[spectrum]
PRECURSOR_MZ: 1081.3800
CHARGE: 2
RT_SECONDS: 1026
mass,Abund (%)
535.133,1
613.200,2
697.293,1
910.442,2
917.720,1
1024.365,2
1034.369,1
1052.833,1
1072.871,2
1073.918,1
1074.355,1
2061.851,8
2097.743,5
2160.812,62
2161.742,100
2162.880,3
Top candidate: GGHMDDGGY(ph)SM(ox)NFNM(ox)SSSR (35%) / GGHMDDGGYS(ph)M(ox)NFNM(ox)SSSR (20%) / other (45%)
The site of the modification is ambiguous.
Observed mass: 2160.745 Da
Peak assignments, assuming the first: 697.29 y6; 1024.37 y17^2; 613.20 b6; 1072.87 p-NH3^2; 2161.74 p

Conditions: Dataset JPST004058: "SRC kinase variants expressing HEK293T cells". The sample was obtained from Homo sapiens. Sample details: strain: HEK293T; material: cell lysate; extract: TiO2 phosphopeptide enrichment. The enzyme used for digestion was trypsin.